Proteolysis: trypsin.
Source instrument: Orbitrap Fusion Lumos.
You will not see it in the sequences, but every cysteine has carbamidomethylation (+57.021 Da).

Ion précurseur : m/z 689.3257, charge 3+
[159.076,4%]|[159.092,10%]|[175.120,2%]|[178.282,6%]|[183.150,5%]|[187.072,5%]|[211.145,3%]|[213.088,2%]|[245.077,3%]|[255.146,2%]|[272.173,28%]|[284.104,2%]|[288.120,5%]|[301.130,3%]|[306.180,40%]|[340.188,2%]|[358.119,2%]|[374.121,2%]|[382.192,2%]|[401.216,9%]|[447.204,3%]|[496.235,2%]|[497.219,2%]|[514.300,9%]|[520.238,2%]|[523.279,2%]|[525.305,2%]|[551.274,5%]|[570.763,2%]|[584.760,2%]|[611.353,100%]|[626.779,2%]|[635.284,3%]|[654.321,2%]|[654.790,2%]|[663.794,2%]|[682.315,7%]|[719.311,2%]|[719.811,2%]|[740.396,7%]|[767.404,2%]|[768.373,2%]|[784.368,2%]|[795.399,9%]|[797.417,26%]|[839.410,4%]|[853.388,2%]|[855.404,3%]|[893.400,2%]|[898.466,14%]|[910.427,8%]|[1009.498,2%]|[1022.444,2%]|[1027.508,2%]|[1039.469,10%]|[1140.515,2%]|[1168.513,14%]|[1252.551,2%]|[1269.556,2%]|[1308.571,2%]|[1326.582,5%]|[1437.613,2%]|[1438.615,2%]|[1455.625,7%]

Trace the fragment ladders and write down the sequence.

Since the precursor at m/z 689.3257 has charge 3+, its neutral mass is 2064.955 Da.

In the y series, reading runs from the C-terminus and begins at water plus a proton (19.018):
y1 175.120: +156.102 = R
y2 272.173: +97.053 = P
y3 401.216: +129.043 = E
y4 514.300: +113.084 = L/I
y5 611.353: +97.053 = P
y6 740.396: +129.043 = E
y7 797.417: +57.021 = G
y8 898.466: +101.049 = T
y9 1027.508: +129.042 = E
From the last y ion to the whole peptide (MH+): 1038.45 = a gap, left open

b ladder as read from the N-terminus, with a proton (1.007) as the base:
b2 301.130: +300.123 = a gap that fits H + Y, or N + W (order open)
b4 551.274: +250.144 = a gap that fits H + L/I (order open)
b5 682.315: +131.041 = M
b6 795.399: +113.084 = L/I
b7 910.427: +115.028 = D
b8 1039.469: +129.042 = E
b9 1168.513: +129.044 = E
b10 1269.556: +101.043 = T
b11 1326.582: +57.026 = G
b12 1455.625: +129.043 = E

So far the sequence reads [gap 300.123][gap 250.144]MLDEETGEPLEPR, with masses in place of the unread parts. I and L are not distinguished.

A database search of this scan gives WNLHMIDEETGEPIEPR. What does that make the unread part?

- WN: calculated 300.122, observed 300.123
- LH: calculated 250.143, observed 250.144
Total: 2064.957 Da calculated, 2064.955 Da from the precursor.

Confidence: near certain, 99%
What each peak is:
175.120 → y1
272.173 → y2
401.216 → y3
514.300 → y4
611.353 → y5
306.180 → y5(2+)
740.396 → y6
797.417 → y7
898.466 → y8
1027.508 → y9
301.130 → b2
551.274 → b4
682.315 → b5
795.399 → b6
910.427 → b7
1039.469 → b8
520.238 → b8(2+)
1168.513 → b9
584.760 → b9(2+)
1269.556 → b10
635.284 → b10(2+)
1326.582 → b11
663.794 → b11(2+)
1455.625 → b12
255.146 → y2-17
1009.498 → y9-18
284.104 → b2-17
893.400 → b7-17
447.204 → b7-17(2+)
1022.444 → b8-17
1308.571 → b11-18
654.790 → b11-18(2+)
1437.613 → b12-18
719.311 → b12-18(2+)
523.279 → a4
654.321 → a5
767.404 → a6
1140.515 → a9
159.076 → int TG
183.150 → int PI-28
187.072 → int GE
211.145 → int PI
245.077 → int DE
288.120 → int ETG
340.188 → int EPI
374.121 → int DEE
382.192 → int LHM
496.235 → int NLHM
497.219 → int HMID
159.092 → imm W
719.811 → b12-18(2+) isotope
1438.615 → b12-18 isotope